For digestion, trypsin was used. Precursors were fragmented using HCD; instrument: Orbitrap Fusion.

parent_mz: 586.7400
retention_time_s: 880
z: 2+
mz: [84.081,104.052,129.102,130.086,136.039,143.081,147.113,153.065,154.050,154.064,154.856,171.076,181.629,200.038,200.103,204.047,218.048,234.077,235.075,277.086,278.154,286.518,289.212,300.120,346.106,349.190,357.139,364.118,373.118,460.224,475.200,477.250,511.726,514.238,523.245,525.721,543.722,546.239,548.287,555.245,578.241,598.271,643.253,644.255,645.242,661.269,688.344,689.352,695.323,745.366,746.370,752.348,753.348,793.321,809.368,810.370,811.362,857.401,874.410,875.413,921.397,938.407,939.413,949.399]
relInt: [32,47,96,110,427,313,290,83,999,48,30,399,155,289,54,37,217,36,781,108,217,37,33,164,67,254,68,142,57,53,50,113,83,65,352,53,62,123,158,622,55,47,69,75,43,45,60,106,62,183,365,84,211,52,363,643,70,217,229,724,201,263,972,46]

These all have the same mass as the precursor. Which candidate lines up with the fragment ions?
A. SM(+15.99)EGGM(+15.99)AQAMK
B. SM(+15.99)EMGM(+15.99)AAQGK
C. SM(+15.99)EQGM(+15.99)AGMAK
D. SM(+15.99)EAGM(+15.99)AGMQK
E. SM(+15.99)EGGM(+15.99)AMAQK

Best fit: A
How many b and y ions match? 11 for A, 5 for B, 7 for C, 5 for D and 9 for E.

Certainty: almost certain
Marked peaks: 235.075 b2, 171.076 b2-CH4SO, 809.368 y8, 147.113 y1, 938.407 y9, 349.190 y3, 874.410 y9-CH4SO, 278.154 y2, 745.366 y8-CH4SO, 300.120 b3-CH4SO, 548.287 y5, 364.118 b3, 477.250 y4, 130.086 y1-NH3, 129.102 y1-H2O, 752.348 y7, 357.139 b4-CH4SO, 346.106 b3-H2O, 695.323 y6, 688.344 y7-CH4SO, 460.224 y4-NH3, 104.052 immonium M, 84.081 immonium K-NH3